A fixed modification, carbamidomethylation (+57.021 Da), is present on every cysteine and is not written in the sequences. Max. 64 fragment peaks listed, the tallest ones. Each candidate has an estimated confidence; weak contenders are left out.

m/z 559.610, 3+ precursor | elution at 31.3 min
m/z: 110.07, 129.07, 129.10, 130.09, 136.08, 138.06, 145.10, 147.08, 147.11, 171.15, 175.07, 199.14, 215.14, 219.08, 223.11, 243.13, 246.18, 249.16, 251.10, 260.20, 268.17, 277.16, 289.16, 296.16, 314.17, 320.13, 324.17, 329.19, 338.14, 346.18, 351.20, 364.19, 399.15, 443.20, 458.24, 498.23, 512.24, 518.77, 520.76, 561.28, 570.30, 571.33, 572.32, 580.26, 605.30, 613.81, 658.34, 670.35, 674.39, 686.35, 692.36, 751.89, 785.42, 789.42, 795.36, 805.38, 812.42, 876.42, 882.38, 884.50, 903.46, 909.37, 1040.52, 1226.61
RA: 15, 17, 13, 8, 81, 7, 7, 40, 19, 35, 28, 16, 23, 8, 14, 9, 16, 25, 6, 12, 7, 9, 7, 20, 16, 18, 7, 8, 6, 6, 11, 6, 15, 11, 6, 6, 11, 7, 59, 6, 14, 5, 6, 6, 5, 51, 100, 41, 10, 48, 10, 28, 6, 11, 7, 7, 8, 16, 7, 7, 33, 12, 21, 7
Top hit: SSYISVHNDSNQVVK (prob. 0.90)
Observed mass: 1675.808 Da | Order not shown by the fragments: S10-V13
Identified fragments:
110.07,imm H
129.10,y1-18
130.09,y1-17
136.08,imm Y
147.08,a2
147.11,y1
171.15,int(VV-28)
175.07,b2
199.14,int(VV)
223.11,int(SY-28)
246.18,y2
249.16,int(YI-28)
251.10,int(SY)
277.16,int(YI)
320.13,b3-18
324.17,int(SVH)
338.14,b3
346.18,int(SYI-18)
364.19,int(SYI)
520.76,y9^2
570.30,y10^2
605.30,y11-17^2
613.81,y11^2
670.35,y12^2
674.39,y6
751.89,y13^2
789.42,y7
903.46,y8
1040.52,y9
1226.61,y11

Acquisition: Source organism: Homo sapiens. Peptides were fragmented with HCD.